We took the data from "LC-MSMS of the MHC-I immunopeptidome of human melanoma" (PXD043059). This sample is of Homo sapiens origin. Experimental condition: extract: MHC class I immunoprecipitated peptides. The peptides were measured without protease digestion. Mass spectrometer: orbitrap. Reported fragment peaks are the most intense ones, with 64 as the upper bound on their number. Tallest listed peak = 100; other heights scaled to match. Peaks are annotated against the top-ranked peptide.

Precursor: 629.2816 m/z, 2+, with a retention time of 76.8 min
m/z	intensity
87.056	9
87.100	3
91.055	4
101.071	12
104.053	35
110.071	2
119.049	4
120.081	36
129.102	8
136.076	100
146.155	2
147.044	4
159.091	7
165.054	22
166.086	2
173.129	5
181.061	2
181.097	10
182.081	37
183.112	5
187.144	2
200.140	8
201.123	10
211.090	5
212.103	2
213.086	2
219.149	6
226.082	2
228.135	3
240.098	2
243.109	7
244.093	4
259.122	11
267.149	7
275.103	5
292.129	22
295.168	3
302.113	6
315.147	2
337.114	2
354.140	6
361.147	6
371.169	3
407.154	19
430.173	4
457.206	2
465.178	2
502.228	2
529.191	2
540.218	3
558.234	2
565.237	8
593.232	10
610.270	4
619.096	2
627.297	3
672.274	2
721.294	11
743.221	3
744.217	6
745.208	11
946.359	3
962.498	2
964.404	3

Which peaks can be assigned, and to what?
imm(Y) at 136.08, y1 at 182.08, b2 at 292.13, b3 at 407.15, imm(Q) at 101.07, b5 at 721.29, b4 at 593.23, imm(N) at 87.06, a4 at 565.24, imm(W) at 159.09, b2-17 at 275.10, int(QDW) at 430.17, y2 at 295.17, int(QQN) at 371.17, b7-17 at 946.36, int(QDWQ) at 558.23

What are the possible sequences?
YQDWQQNLY, 0.99

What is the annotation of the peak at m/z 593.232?
m/z 593.232 corresponds to b4, i.e. the first 4 residues (YQDW), charge 1+.